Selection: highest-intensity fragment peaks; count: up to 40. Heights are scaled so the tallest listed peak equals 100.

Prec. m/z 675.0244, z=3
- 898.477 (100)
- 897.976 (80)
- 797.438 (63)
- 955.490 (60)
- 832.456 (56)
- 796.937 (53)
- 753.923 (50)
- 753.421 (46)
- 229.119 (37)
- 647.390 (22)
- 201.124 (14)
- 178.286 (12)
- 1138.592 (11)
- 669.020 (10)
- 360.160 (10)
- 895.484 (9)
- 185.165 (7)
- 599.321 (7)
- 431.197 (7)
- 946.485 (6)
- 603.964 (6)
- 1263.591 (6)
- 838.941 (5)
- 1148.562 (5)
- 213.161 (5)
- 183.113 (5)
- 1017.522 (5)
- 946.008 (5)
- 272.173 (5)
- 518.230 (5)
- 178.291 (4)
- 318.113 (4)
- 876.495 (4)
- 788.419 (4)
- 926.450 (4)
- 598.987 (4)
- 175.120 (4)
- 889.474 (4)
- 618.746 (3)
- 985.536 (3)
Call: IDMASPFIVMRDPVLYR (prob. 0.90)
Modifications: none; Theoretical neutral mass: 2022.0431 Da; Mass error: +4.1 ppm; Explained intensity: 87%; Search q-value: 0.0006; Protein: Glutamine--tRNA ligase (glnS, Q8X9H8); Observed mass: 2022.051 Da; Stretches of unproven order: P6-D12, P13-Y16
Peak annotations: {"y1": 175.120, "y5": 647.390, "y12^2": 753.421, "y13^2": 796.937, "y14^2": 832.456, "y15^2": 897.976, "y15^3": 598.987, "y16^2": 955.490, "b2": 229.119, "b3": 360.160, "b4": 431.197, "b5": 518.230, "y13-17^2": 788.419, "y16-18^2": 946.485, "a2": 201.124, "parent-18^3": 669.020, "internal-IV-28": 185.165, "internal-IV": 213.161, "internal-DMA": 318.113, "y15^3 iso1": 599.321, "y12^2 iso1": 753.923, "y13^2 iso1": 797.438, "y15^2 iso1": 898.477}

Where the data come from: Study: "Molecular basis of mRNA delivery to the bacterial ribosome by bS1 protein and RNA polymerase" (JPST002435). The sample was taken from Escherichia coli. The sample: fraction: peptide SEC fraction 9. The protease here was trypsin. The peptide ions were fragmented by HCD; the mass spectrometer was Orbitrap Fusion Lumos.